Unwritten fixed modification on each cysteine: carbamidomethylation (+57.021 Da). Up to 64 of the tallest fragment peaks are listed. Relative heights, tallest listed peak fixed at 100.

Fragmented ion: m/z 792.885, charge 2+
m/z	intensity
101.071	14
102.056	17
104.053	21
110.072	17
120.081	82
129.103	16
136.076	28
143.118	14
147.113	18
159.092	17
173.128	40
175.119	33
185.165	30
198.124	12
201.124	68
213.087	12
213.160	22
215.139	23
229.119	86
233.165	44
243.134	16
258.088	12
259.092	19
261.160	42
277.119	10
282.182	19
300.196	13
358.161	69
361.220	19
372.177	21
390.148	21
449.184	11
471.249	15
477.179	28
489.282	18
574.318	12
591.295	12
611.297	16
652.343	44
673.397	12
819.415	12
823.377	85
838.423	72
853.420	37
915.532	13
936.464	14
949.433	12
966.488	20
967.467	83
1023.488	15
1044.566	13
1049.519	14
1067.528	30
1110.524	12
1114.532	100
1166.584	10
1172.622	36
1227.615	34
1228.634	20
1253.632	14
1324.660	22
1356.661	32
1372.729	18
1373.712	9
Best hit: VEELFEWYQSVR
Reliability: 0.99
Elemental formula: C74H105N17O22 | Bond coverage: 9 of 11 | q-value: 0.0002 | Species: Gallus gallus
Ion assignments:
- y8, 1114.532
- b2, 229.119
- y7, 967.467
- Imm-F, 120.081
- y6, 838.423
- b3, 358.161
- a2, 201.124
- internal LF-CO, 233.165
- y5, 652.343
- internal LF, 261.160
- y9, 1227.615
- y1, 175.119
- y10, 1356.661
- Imm-Y, 136.076
- internal EL-CO, 215.139
- internal EEL, 372.177
- y3, 361.220
- internal EE, 259.092
- y4, 489.282
- Imm-E, 102.056
- Imm-W, 159.092
- internal EL, 243.134
- b4, 471.249
- Imm-Q, 101.071
- internal FE, 277.119

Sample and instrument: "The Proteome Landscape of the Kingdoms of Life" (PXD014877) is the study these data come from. Sample details: organism: Gallus gallus; fraction: high-pH fraction 7. Peptides were produced with trypsin as the protease. The fragmentation method was HCD, and the measurements were made on Q Exactive.